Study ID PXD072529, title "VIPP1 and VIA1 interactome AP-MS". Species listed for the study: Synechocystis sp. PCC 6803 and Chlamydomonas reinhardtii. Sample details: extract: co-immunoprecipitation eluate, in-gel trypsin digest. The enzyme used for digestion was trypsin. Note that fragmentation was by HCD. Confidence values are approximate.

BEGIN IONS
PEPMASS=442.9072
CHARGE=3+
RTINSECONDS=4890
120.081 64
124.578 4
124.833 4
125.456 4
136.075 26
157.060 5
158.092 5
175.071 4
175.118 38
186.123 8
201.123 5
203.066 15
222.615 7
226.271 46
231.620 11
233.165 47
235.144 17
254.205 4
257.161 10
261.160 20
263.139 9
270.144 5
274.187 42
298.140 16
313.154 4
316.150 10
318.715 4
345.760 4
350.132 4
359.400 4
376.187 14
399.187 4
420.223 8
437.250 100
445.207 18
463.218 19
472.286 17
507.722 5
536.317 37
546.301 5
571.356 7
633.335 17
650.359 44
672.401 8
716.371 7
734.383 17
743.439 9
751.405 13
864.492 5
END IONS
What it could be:
1) FIDSLTNVYVR (high)
Modified residues: none | Formula: C61H95N15O18 | Monoisotopic mass: 1325.6980 Da | Precursor mass error: +1.4 ppm | Share of listed intensity explained: 77% | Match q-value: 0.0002 | Taxon: Chlamydomonas reinhardtii | Precursor neutral mass: 1325.700 Da | Stretches of unproven order: F1-I2
Peak identities: y1 at 175.118, y2 at 274.187, y3 at 437.250, y4 at 536.317, y5 at 650.359, y6 at 751.405, y7 at 864.492, b2 at 261.160, b3 at 376.187, b4 at 463.218, y1-NH3 at 158.092, y2-NH3 at 257.161, y3-NH3 at 420.223, y5-NH3 at 633.335, y6-NH3 at 734.383, b4-H2O at 445.207, a2 at 233.165, internal DS-CO at 175.071, internal SL at 201.123, internal DS at 203.066, internal VY-CO at 235.144, internal VY at 263.139, internal IDS-H2O at 298.140, internal IDS at 316.150, F immonium at 120.081, Y immonium at 136.075